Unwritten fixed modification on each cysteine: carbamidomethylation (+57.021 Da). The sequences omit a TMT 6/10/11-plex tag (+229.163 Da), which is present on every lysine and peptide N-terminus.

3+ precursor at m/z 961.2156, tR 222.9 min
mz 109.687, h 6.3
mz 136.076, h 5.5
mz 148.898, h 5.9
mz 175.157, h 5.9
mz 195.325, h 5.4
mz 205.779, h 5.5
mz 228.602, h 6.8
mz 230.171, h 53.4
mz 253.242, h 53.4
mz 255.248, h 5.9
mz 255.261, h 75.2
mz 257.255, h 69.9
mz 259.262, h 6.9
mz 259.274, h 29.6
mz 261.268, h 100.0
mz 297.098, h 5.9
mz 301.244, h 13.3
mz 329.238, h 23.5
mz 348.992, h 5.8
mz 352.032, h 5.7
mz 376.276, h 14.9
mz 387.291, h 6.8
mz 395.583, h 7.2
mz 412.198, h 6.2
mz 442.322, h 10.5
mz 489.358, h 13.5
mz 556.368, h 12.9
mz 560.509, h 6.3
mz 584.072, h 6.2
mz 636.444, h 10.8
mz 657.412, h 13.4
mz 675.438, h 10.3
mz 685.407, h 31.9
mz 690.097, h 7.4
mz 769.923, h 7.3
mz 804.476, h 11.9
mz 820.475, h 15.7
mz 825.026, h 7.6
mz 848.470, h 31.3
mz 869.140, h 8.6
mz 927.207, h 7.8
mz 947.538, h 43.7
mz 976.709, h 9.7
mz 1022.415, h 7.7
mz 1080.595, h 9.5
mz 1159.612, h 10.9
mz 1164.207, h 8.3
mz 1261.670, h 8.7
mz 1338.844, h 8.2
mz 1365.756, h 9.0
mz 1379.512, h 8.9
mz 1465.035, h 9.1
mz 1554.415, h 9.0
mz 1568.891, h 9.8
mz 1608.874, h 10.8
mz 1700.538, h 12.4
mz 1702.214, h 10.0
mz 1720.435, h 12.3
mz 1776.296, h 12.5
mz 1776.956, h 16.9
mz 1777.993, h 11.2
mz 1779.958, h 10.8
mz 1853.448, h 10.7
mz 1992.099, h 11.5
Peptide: VLNEYVPDKLATFEEWLK
Assignment confidence: very strong
Could also be: -
Modifications: only the fixed ones
Monoisotopic mass: 2880.6246 Da
Precursor mass error: +0.1 ppm
Explained intensity: 33%
Bonds covered: 13 of 17
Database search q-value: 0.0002
Measured neutral mass: 2880.625 Da
Residues the ladder does not order: P7-D8, L10-T12, F13-E14
Peak labels: y1 = 376.28 | y2 = 489.36 | y3 = 675.44 | y4 = 804.48 | y6 = 1080.60 | y9 = 1365.76 | b1 = 329.24 | b2 = 442.32 | b3 = 556.37 | b4 = 685.41 | b5 = 848.47 | b6 = 947.54 | b8 = 1159.61 | a1 = 301.24 | a4 = 657.41 | a5 = 820.48 | Y immonium = 136.08 | intact tag = 230.17

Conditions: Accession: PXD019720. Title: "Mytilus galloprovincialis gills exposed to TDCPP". Sample from Mytilus galloprovincialis. Experimental condition: run type: fraction series; material: gills; mixed conditions: control, solvent control (acetone) and TDCPP 10 µg/L at 7 and 28 days; extract: high pH reversed-phase peptide fraction; fraction: fraction 6. The peptides come from proteins digested with trypsin. Which instrument? LTQ Orbitrap Elite.